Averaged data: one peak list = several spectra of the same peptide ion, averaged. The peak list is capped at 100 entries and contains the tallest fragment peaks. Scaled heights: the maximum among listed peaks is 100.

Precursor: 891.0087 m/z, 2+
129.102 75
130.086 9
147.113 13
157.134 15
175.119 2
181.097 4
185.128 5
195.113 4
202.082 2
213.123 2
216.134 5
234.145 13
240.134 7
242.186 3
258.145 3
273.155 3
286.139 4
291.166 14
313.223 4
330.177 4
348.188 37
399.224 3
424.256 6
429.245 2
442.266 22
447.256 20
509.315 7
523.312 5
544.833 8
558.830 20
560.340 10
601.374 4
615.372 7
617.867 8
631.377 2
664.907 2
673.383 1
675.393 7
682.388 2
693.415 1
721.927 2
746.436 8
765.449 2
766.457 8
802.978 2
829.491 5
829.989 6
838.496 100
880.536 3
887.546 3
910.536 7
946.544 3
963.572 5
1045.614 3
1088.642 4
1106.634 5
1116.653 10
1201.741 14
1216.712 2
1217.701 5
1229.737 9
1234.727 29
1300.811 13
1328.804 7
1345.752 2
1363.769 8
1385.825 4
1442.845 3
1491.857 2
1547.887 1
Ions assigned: 147.113: y1 +K | 234.145: y2 +S | 291.166: y3 +G | 348.188: y4 +G | 447.256: y5 +V | 560.340: y6 +I | 631.377: y7 +A | 185.128: b2 +AL | 313.223: b3 +K | 442.266: b4 +E | 766.457: b7 +PAR | 129.102: y1-H2O | 130.086: y1-NH3 | 216.134: y2-H2O | 273.155: y3-H2O | 330.177: y4-H2O | 429.245: y5-H2O | 424.256: b4-H2O | 157.134: a2 | 202.082: int GGS
Best candidate: ALKEPARPM[Carbamidomethyl]VAIVGGSK (99%)
Modified residues: carbamidomethylation on M9
Chemical formula: C78H137N23O22S
Share of listed intensity explained: 42%
Protein match: Phosphoglycerate kinase (pgk, P0A799)
Location: 177-193
Organism: Escherichia coli
Order not shown by the fragments: A1-L2, P5-R7, P8-V10

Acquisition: Sample source (organism): Escherichia coli. Method used for fragmentation: HCD.